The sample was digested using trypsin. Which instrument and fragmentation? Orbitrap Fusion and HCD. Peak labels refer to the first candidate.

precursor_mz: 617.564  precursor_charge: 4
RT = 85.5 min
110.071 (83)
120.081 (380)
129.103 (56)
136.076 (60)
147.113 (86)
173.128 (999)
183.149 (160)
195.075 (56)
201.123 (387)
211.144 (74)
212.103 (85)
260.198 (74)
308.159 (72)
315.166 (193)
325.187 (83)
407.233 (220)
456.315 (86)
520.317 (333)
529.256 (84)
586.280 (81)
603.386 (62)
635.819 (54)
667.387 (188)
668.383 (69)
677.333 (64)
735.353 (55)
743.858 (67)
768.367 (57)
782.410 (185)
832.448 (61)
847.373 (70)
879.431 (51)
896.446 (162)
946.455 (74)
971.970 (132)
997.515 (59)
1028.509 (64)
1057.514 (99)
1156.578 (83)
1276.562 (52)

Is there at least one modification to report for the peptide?
Yes, record oxidation on M20.

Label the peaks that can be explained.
{"immonium H": 110.07, "immonium F": 120.08, "y1-H2O": 129.10, "immonium Y": 136.08, "y1": 147.11, "a2": 173.13, "int(PL-CO)": 183.15, "b2": 201.12, "int(PL)": 211.14, "int(NP)": 212.10, "y2": 260.20, "b3": 315.17, "int(INP)": 325.19, "y3": 407.23, "y4-CH4SO": 456.32, "y4": 520.32, "y5-CH4SO": 603.39, "y5": 667.39, "b13-H2O++": 677.33, "y6": 782.41, "y7-NH3": 879.43, "y7": 896.45, "y17++": 971.97, "y8": 997.52, "y18++": 1028.51}

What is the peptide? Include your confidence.
#1 SINPLGGFVHYGEVTNDFIM[Oxidation]LK - 0.99

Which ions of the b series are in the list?
b2 and b3.

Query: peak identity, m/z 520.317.
m/z 520.317 = y4; the last 4 residues (IMLK), charge 1+.